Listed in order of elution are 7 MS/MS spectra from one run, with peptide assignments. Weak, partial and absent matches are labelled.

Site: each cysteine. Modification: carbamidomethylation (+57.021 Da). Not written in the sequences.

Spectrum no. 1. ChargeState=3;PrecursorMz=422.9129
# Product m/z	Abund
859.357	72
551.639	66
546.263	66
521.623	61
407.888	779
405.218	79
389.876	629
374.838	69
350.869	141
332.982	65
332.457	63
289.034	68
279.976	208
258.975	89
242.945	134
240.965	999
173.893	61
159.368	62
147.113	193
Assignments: -
Assignment: no confident match

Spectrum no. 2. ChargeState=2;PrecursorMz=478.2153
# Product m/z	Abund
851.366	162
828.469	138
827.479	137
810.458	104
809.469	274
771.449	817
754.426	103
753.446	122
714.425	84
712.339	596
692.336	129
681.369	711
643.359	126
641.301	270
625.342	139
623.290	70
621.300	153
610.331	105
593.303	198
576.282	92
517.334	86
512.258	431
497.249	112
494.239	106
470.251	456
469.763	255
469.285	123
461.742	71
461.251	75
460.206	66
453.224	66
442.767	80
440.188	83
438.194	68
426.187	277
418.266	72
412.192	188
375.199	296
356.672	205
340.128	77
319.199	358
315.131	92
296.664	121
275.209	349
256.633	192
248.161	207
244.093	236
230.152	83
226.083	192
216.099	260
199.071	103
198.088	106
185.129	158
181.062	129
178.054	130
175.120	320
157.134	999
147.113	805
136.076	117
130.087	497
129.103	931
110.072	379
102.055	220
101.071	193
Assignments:
- y1 +R, 175.120
- y3 +EA, 375.199
- y4 +H, 512.258
- y4^2, 256.633
- y5 +E, 641.301
- y6 +A, 712.339
- y6^2, 356.672
- b2 +DQ, 244.093
- b3 +A, 315.131
- y5-H2O, 623.290
- y7-NH3^2, 412.192
- b2-H2O, 226.083
- a2, 216.099
- immonium Q, 101.071
- immonium E, 102.055
- immonium H, 110.072
Assignment: DQAEHEAR
ID confidence: 0.80
Probably co-isolated: AIGARPDKK [z=2] - y1 147.113, b2 185.129, y2 275.209, b7 681.369, y6 714.425, y7 771.449, b8 809.469

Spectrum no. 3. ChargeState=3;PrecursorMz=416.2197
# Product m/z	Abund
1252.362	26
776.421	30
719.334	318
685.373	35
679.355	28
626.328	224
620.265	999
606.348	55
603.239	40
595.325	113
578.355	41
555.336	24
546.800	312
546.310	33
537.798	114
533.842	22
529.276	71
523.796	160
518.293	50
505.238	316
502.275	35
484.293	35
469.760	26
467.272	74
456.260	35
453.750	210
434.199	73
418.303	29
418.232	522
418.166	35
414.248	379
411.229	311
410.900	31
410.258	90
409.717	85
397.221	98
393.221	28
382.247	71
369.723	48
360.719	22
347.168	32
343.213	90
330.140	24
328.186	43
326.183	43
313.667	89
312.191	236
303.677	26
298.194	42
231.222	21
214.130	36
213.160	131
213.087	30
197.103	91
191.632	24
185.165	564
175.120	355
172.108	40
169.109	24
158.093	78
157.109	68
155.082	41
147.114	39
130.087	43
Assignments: -
Assignment: unknown
Part of the spectrum fits: IVDASGDR [z=2] - y1 175.120, b2 213.160, b3 328.186, y3 347.168, y4 434.199, y5 505.238, y6 620.265, y7 719.334

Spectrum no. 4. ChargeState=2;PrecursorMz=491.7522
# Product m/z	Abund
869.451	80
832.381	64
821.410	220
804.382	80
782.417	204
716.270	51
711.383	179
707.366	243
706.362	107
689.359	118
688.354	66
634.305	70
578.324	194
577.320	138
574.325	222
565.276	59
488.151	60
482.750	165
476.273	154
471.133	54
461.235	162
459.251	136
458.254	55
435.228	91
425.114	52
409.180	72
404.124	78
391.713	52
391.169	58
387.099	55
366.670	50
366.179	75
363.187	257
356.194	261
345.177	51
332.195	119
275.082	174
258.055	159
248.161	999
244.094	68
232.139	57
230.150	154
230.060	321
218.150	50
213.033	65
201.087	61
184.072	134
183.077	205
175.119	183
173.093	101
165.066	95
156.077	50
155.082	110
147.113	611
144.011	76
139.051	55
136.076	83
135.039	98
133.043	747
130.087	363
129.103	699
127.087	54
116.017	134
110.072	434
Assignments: -
Assignment: none found
Part of the spectrum fits: CNETLDTK [z=2] - y1 147.113, y2 248.161, b2 275.082, y3 363.187, b3 404.124, y4 476.273, y5 577.320, y6 706.362

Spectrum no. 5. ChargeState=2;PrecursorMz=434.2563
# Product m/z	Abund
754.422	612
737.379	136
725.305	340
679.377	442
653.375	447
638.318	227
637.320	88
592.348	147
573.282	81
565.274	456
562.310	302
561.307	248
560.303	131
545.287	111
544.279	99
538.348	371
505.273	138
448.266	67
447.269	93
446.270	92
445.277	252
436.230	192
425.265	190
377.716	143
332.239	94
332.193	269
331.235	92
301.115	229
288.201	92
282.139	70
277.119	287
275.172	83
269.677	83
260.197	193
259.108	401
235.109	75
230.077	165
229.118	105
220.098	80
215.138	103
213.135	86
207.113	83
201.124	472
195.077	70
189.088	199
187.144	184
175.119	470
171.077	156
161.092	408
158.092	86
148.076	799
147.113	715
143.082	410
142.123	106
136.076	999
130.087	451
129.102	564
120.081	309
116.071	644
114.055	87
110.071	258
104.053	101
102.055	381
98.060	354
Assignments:
- y1 +R, 175.119
- y2 +I, 288.201
- y3 +H, 425.265
- y4 +I, 538.348
- y4^2, 269.677
- y5 +D, 653.375
- y6 +T, 754.422
- y6^2, 377.716
- b2 +IT, 215.138
- y1-NH3, 158.092
- a2, 187.144
- immonium H, 110.071
Assignment: ITDIHIR
ID confidence: 0.95
PTMs: none
Chemical formula: C38H66N12O11
Calculated mass: 866.4974 Da
Explained intensity: 19%
Order not fixed by the main ion series: none

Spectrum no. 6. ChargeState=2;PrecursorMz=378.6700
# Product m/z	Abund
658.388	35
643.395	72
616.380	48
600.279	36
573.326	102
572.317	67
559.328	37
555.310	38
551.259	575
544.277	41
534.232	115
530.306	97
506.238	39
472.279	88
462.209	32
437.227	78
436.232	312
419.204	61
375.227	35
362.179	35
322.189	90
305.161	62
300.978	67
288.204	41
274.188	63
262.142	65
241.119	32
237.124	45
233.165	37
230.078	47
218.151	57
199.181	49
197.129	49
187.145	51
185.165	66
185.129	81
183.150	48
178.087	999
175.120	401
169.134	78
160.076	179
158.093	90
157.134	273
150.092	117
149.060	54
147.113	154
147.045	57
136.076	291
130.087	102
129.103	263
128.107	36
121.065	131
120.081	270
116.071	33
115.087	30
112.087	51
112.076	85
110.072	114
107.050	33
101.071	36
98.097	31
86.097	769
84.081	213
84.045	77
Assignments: -
Assignment: unassigned

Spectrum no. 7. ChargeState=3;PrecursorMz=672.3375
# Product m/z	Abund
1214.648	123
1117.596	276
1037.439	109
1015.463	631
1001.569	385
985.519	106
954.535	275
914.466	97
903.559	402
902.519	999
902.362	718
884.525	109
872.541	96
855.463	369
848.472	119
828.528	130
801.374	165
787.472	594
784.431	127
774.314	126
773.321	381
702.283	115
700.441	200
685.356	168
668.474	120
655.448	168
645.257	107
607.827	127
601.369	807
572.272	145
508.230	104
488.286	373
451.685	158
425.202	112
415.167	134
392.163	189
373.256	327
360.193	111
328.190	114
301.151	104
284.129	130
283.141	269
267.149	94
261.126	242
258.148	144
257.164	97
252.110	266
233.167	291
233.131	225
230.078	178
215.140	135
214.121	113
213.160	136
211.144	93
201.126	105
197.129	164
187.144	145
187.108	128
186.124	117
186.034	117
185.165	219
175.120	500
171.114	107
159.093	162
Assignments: -
Assignment: not identified

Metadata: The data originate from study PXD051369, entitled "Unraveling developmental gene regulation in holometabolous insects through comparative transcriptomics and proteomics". Biological source: Bombyx mori. Sample conditions: material: whole animal; time: pupa, day 3 post-pupation; stage: pupa. The digest was prepared with trypsin. Spectra were recorded on Orbitrap Exploris 480 using HCD fragmentation.